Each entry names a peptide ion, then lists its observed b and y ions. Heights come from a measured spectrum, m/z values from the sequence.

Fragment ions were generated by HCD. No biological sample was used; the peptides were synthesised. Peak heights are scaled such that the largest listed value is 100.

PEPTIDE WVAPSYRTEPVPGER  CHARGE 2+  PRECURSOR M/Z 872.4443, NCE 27
175.119:93% "y1+"
286.155:33% "b2+"
458.236:37% "y4+"
654.357:100% "y6+"
694.352:31% "y12++"
729.870:24% "y13++"
783.400:15% "y7+"
884.447:14% "y8+"
1090.532:56% "b9+"
1286.653:25% "b11+"
1569.770:42% "b14+"

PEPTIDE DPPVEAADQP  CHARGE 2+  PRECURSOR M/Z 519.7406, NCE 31
116.071:100% "y1+"
213.087:11% "b2+"
310.140:10% "b3+"
409.208:13% "b4+"
538.251:15% "b5+"
609.288:27% "b6+"
680.325:38% "b7+"
795.352:15% "b8+"
923.411:30% "b9+"

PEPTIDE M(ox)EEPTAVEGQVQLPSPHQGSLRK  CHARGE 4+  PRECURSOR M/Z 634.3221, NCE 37
147.113:10% "y1+"
277.085:25% "b2+"
303.214:4% "y2+"
406.128:44% "b3+"
407.235:2% "y11+++"
413.238:19% "y7++"
461.764:60% "y8++"
505.281:14% "y9++"
553.807:88% "y10++"
560.352:24% "y5+"
604.228:6% "b5+"
610.349:35% "y11++"
674.378:7% "y12++"
675.265:58% "b6+"
688.410:27% "y6+"
723.912:13% "y13++"
774.334:35% "b7+"
816.452:8% "y15++"
825.469:10% "y7+"
903.376:9% "b8+"
922.522:29% "y8+"
1009.554:14% "y9+"
1088.456:5% "b10+"
1106.607:100% "y10+"
1219.691:11% "y11+"
1347.749:3% "y12+"

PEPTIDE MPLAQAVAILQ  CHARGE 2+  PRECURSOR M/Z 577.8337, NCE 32
147.076:100% "y1+"
260.160:48% "y2+"
541.280:8% "b5+"
612.317:12% "b6+"
711.386:15% "b7+"
782.423:56% "b8+"
895.507:27% "b9+"

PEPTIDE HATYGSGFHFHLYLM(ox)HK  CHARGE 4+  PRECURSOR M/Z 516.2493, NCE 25
147.113:26% "y1+"
209.103:8% "b2+"
310.151:5% "b3+"
354.181:19% "y5++"
410.723:32% "y6++"
414.853:19% "b11+++"
431.207:6% "y3+"
452.548:5% "b12+++"
463.569:7% "y10+++"
473.214:6% "b4+"
479.712:6% "b9++"
506.902:5% "b13+++"
511.587:8% "y12+++"
530.236:23% "b5+"
530.594:9% "y13+++"
544.291:36% "y4+"
552.787:9% "y8++"
584.949:8% "y14+++"
618.631:19% "y15+++"
621.316:38% "y9++"
621.776:100% "b11++"
639.295:21% "b16+++"
642.310:8% "y16+++"
674.289:17% "b7+"
678.318:21% "b12++"
694.850:20% "y10++"
707.354:38% "y5+"
723.361:35% "y11++"
766.877:10% "y12++"
795.388:23% "y13++"
889.909:6% "b15++"

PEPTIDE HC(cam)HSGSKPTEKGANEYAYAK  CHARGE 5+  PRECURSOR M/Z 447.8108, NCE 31
147.113:41% "y1+"
218.082:13% "b3++"
218.150:54% "y2+"
226.629:4% "y4++"
261.598:4% "b4++"
298.097:20% "b2+"
308.160:7% "y5++"
381.213:50% "y3+"
397.672:23% "b7++"
417.196:4% "b11+++"
436.203:9% "b12+++"
446.198:5% "b8++"
452.250:100% "y4+"
459.882:27% "b13+++"
497.897:10% "b14+++"
540.911:20% "b15+++"
561.243:14% "b10++"
600.964:5% "y17+++"
615.314:36% "y5+"
625.291:9% "b11++"
653.802:5% "b12++"
689.320:16% "b13++"
721.352:7% "y13++"
744.356:6% "y6+"
746.341:6% "b14++"
794.336:9% "b7+"